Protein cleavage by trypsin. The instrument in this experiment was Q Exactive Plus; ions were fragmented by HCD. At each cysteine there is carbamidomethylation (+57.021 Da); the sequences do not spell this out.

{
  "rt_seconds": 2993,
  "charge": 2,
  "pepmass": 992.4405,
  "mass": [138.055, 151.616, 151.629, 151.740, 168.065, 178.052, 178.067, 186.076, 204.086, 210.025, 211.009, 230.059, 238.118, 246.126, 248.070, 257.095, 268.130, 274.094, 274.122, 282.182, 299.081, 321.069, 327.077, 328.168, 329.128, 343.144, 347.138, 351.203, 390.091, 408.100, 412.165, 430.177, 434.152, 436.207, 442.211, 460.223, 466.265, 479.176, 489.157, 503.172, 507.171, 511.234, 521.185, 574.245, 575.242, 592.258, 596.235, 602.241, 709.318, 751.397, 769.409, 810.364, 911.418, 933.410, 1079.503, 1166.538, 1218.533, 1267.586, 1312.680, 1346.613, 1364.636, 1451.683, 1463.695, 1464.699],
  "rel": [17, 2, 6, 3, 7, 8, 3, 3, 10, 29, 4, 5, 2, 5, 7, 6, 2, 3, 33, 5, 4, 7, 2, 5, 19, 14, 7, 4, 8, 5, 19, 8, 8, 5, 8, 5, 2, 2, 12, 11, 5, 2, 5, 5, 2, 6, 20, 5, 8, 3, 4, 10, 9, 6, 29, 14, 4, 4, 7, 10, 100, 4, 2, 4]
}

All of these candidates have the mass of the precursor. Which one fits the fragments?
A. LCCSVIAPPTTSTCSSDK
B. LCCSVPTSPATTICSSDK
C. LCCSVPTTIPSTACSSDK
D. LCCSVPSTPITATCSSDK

B

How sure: 99%
Peaks accounted for:
- 230.06: int. CS-H2O
- 246.13: a(2)
- 248.07: int. CS
- 274.12: b(2)
- 321.07: int. CC
- 329.13: int. CSV-H2O
- 347.14: int. CSV
- 390.09: int. CCS-H2O
- 408.10: int. CCS
- 434.15: b(3)
- 436.21: y(4)
- 503.17: b(4)-H2O
- 507.17: int. CCSV
- 521.19: b(4)
- 596.24: y(5)
- 602.24: b(5)-H2O
- 709.32: y(6)
- 810.36: y(7)
- 911.42: y(8)
- 1079.50: y(10)
- 1166.54: y(11)
- 1267.59: y(12)
- 1364.64: y(13)
- 1463.70: y(14)